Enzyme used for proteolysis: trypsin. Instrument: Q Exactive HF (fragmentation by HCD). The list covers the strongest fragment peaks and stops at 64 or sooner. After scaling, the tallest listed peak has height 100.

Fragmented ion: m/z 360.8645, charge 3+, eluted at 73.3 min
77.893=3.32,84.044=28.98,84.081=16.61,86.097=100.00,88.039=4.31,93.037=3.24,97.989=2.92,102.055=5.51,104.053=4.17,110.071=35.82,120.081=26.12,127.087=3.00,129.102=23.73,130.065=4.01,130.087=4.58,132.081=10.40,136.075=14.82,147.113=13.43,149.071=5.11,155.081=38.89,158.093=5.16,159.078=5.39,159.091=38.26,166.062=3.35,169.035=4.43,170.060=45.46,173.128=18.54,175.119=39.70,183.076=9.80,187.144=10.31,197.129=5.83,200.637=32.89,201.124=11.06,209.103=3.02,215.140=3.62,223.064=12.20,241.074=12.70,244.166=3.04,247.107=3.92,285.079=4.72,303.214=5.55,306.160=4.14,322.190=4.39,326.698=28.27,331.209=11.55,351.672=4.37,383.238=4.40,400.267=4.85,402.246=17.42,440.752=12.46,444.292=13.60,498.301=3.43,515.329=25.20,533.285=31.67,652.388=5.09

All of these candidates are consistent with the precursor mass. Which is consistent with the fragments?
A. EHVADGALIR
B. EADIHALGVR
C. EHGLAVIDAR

The answer is B. How many b and y ions does each candidate match? 1 for A, 8 for B and 1 for C.

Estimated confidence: 0.99
Marked peaks: 84.044 is Imm-E-18; 86.097 is Imm-L/I; 88.039 is Imm-D; 102.055 is a1; 110.071 is Imm-H; 158.093 is y1-17; 175.119 is y1; 183.076 is b2-18; 326.698 is y6(2+); 331.209 is y3; 383.238 is y7(2+); 440.752 is y8(2+); 444.292 is y4; 498.301 is y5-17; 515.329 is y5; 652.388 is y6